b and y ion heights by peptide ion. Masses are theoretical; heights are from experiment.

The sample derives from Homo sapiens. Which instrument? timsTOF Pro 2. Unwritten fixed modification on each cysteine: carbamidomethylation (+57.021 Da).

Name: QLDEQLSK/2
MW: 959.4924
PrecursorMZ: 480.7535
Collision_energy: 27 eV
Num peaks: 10
234.145 100 y2
347.229 49 y3
475.287 57 y4
486.219 59 b4
604.330 84 y5
614.278 63 b5
719.357 93 y6
727.362 13 b6
814.394 61 b7
832.441 76 y7

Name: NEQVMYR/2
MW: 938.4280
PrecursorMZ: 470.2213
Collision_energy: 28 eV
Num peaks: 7
244.093 40 b2
372.151 34 b3
469.223 58 y3
471.220 100 b4
568.291 56 y4
696.350 23 y5
825.392 31 y6

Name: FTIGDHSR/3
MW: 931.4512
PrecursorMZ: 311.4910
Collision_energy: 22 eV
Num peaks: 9
200.109 30 y3^2+
262.151 16 y2
286.133 29 y5^2+
342.675 33 y6^2+
393.199 14 y7^2+
399.210 61 y3
514.237 19 y4
571.258 100 y5
684.342 39 y6

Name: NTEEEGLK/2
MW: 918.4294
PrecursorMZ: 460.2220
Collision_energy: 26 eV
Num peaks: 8
260.197 21 y2
317.218 33 y3
446.261 66 y4
474.183 12 b4
575.304 59 y5
660.247 20 b6
704.346 100 y6
805.394 47 y7